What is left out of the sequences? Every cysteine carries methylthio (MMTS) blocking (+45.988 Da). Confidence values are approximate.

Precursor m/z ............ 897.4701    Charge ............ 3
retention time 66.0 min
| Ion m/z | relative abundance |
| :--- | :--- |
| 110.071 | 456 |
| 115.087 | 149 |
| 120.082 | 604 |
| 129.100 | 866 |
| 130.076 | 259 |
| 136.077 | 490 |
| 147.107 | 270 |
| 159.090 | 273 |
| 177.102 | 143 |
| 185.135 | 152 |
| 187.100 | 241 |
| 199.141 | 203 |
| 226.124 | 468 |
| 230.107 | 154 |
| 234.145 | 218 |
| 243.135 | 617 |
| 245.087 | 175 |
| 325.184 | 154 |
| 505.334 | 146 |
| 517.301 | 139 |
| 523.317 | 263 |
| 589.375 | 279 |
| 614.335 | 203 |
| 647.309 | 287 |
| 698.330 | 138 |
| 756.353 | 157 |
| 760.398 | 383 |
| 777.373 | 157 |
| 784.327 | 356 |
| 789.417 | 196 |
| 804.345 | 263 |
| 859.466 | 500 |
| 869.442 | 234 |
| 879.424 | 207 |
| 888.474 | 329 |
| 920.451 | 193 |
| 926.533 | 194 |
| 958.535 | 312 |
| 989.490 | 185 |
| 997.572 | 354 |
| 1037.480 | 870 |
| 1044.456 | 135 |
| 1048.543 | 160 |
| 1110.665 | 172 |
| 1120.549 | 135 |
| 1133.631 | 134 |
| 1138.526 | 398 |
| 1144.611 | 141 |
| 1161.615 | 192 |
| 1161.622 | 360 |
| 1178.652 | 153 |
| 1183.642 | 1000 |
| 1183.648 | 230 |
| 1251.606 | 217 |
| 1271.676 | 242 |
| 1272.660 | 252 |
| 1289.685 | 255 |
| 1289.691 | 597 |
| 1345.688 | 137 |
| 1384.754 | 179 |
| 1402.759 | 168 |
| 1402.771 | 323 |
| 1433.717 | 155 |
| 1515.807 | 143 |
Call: KQLLSDLQALNSQLTPYADELN[+0.9840]SK
Confidence in the match: likely
Precursor neutral mass: 2689.388 Da
Fragment assignments:
- y9, 1037.480
- Imm-Y, 136.077
- y10, 1138.526
- b9, 997.572
- b23^2, 1272.660
- y2, 234.145
- y11, 1251.606
- b8, 926.533
- b10, 1110.665
- y7, 777.373

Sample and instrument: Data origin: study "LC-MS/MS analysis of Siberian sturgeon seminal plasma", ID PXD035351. Sample from Acipenser baerii. Conditions of this sample: material: seminal plasma; treatment: LH-RH injection. Protease: trypsin. Tandem mass spectra were obtained on Orbitrap Exploris 480.